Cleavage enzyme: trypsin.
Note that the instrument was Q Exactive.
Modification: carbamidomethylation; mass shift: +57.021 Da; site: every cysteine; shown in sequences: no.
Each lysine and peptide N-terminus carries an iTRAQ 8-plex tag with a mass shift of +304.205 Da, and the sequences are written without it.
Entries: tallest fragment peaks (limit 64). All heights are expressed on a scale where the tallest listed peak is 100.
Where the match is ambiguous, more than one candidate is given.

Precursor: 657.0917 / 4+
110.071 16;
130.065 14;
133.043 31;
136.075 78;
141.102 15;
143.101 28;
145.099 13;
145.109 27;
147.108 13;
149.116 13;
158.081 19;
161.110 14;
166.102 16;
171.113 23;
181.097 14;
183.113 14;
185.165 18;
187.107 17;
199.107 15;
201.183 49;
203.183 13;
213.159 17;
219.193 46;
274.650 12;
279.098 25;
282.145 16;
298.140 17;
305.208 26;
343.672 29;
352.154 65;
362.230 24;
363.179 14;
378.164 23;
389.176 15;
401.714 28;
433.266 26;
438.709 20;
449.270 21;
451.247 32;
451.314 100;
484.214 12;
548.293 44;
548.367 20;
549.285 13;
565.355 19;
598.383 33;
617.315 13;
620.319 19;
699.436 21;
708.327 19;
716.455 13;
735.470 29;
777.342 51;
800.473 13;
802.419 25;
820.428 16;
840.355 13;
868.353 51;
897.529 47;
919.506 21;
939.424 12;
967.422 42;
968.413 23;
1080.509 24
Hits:
1. GADCCVLVYDVTAPTTFK - confident, 99%
Formula: C102[13C]14H185N27[15N]2O35S2; Intensity explained: 40%; Measured neutral mass: 2624.338 Da; Order not fixed by the main ion series: V8-A13
Peak identities:
m/z 133.043: immonium C(cam)
m/z 136.075: immonium Y
m/z 305.208: cleaved tag
m/z 362.230: b_1
m/z 378.164: internal-VYD
m/z 433.266: b_2
m/z 449.270: y_5 2+
m/z 451.314: y_1
m/z 548.293: b_3
m/z 598.383: y_2
m/z 699.436: y_3
m/z 708.327: b_4
m/z 800.473: y_4
m/z 840.355: a_5
m/z 868.353: b_5
m/z 897.529: y_5
m/z 939.424: a_6
m/z 967.422: b_6
m/z 1080.509: b_7